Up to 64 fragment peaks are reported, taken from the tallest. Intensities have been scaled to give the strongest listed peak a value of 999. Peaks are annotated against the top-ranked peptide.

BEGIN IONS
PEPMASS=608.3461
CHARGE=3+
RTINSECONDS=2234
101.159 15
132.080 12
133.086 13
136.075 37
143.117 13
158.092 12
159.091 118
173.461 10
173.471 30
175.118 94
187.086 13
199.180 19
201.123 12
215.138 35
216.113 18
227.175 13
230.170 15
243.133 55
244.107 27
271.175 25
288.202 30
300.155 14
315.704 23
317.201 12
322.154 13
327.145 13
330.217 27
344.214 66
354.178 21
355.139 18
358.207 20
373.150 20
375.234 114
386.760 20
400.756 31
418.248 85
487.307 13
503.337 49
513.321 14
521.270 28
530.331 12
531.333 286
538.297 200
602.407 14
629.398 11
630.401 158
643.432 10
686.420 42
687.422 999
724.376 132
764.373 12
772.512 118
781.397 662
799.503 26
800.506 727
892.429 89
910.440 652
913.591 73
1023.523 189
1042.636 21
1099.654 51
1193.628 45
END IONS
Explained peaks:
- b5, 687.422
- b6, 800.506
- y6, 781.397
- y7, 910.440
- b3, 531.333
- y4, 538.297
- y8, 1023.523
- b4, 630.401
- y5, 724.376
- imm W, 159.091
- a6, 772.512
- y3, 375.234
- y1, 175.118
- y7-H2O, 892.429
- b2, 418.248
- b7, 913.591
- int. IE, 243.133
- b9, 1099.654
- a3, 503.337
- y10, 1193.628
- imm Y, 136.075
- int. TI, 215.138
- y2, 288.202
- y4-NH3, 521.270
- int. GW, 244.107
- y2-NH3, 271.175
- b8, 1042.636
- y5-NH3²⁺, 354.178
- y3-NH3, 358.207
- int. EGW, 373.150
- int. LI-CO, 199.180
- int. EGW-H2O, 355.139
- int. GW-CO, 216.113
- whole tag, 230.170
- int. IEG, 300.155
- a4, 602.407
- b3-H2O, 513.321
- int. LI, 227.175
- int. SL, 201.123
- y1-NH3, 158.092
- b1, 317.201
- y6-NH3, 764.373
Proposed peptide: [TMT6plex]-STIVGLIEGWYSLR, probability 99%
Formula: C82[13C]4H136N19[15N]O23
Bond coverage: 13 of 13
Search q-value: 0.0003
Source protein: Uncharacterized protein (CTHT_0057800, G0SCM9)
Residues: 440-453
Organism: Chaetomium thermophilum
Stretches of unproven order: none

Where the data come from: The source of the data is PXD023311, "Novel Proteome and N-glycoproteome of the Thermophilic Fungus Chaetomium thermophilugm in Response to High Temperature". The analysed material came from Thermochaetoides thermophila. Sample conditions: strain: CGMCC 3.17990; material: mycelium; medium: CCM medium; time: 3 days growth; temperature: 30, 50 and 55 °C mixed in one TMT set; fraction: 17. The digesting enzyme was trypsin. Mass spectrometer: Q Exactive Plus. Fragmentation method: HCD.